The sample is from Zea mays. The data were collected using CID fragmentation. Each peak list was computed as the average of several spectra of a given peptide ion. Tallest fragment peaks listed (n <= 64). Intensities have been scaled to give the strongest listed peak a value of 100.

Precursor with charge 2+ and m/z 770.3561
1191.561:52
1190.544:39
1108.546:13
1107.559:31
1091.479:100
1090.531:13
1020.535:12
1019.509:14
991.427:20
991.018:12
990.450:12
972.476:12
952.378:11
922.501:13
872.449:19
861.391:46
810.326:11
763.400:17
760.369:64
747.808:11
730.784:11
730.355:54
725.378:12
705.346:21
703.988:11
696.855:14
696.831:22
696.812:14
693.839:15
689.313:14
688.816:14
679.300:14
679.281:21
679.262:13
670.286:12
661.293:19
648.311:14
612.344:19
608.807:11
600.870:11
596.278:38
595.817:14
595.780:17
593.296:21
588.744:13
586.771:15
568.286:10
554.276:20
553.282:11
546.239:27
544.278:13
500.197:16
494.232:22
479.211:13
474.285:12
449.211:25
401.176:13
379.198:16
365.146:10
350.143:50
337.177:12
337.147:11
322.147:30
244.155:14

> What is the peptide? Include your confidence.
{"YWVTEMHVDGFR": 0.99}

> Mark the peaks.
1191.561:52 [y10 isotope]
1190.544:39 [y10]
1108.546:13 [none]
1107.559:31 [none]
1091.479:100 [y9]
1090.531:13 [none]
1020.535:12 [none]
1019.509:14 [none]
991.427:20 [none]
991.018:12 [none]
990.450:12 [y8]
972.476:12 [none]
952.378:11 [none]
922.501:13 [none]
872.449:19 [none]
861.391:46 [y7]
810.326:11 [b6]
763.400:17 [none]
760.369:64 [none]
747.808:11 [none]
730.784:11 [none]
730.355:54 [y6]
725.378:12 [none]
705.346:21 [none]
703.988:11 [none]
696.855:14 [none]
696.831:22 [none]
696.812:14 [none]
693.839:15 [none]
689.313:14 [y11^2 isotope]
688.816:14 [y11^2]
679.300:14 [b5]
679.281:21 [none]
679.262:13 [none]
670.286:12 [none]
661.293:19 [b5-18]
648.311:14 [none]
612.344:19 [none]
608.807:11 [none]
600.870:11 [none]
596.278:38 [none]
595.817:14 [none]
595.780:17 [y10^2]
593.296:21 [y5]
588.744:13 [none]
586.771:15 [y10-18^2]
568.286:10 [none]
554.276:20 [none]
553.282:11 [none]
546.239:27 [y9^2]
544.278:13 [none]
500.197:16 [none]
494.232:22 [y4]
479.211:13 [none]
474.285:12 [none]
449.211:25 [b3]
401.176:13 [none]
379.198:16 [y3]
365.146:10 [none]
350.143:50 [b2]
337.177:12 [none]
337.147:11 [none]
322.147:30 [a2]
244.155:14 [none]